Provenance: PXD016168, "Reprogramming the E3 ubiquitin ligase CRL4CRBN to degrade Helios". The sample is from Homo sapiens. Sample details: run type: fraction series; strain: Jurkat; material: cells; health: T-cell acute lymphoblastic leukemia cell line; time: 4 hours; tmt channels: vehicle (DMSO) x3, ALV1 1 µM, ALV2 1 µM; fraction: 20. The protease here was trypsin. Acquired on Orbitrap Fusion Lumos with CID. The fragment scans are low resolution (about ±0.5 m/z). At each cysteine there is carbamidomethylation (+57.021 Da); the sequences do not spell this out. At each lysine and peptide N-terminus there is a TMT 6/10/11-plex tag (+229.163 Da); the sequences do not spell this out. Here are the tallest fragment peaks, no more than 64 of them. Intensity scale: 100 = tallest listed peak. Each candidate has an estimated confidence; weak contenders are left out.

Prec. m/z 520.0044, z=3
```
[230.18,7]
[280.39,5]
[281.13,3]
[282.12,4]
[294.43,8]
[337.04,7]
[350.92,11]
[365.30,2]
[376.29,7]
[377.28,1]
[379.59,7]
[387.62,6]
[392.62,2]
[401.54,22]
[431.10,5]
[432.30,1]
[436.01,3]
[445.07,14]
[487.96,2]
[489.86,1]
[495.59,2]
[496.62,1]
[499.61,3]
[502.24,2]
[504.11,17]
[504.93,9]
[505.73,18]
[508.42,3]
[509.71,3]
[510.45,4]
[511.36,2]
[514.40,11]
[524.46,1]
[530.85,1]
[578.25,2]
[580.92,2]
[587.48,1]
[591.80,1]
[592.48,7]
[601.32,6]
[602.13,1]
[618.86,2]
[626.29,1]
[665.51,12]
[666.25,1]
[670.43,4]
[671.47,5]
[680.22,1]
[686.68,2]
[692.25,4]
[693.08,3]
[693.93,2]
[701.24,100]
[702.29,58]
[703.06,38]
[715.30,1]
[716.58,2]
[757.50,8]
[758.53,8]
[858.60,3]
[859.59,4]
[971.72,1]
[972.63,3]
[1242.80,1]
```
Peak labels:
y1 +K 376.29
y3 +FF 670.43
y4 +S 757.50
y5 +T 858.60
b1(2+) +K 294.43
b2(2+) +L 350.92
b3(2+) +T 401.54
b4(2+) +S 445.07
precursor-18(3+) 514.40
y1 M+1 377.28
Sequences that fit:
#1 KLTSFFK 98%
Modifications: only the fixed ones
Monoisotopic mass: 1556.9899 Da
Precursor error: +1.0 ppm
Bond coverage: 5 of 6
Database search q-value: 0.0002
Protein's organism: Homo sapiens
Precursor neutral mass: 1556.991 Da
Residues the ladder does not order: none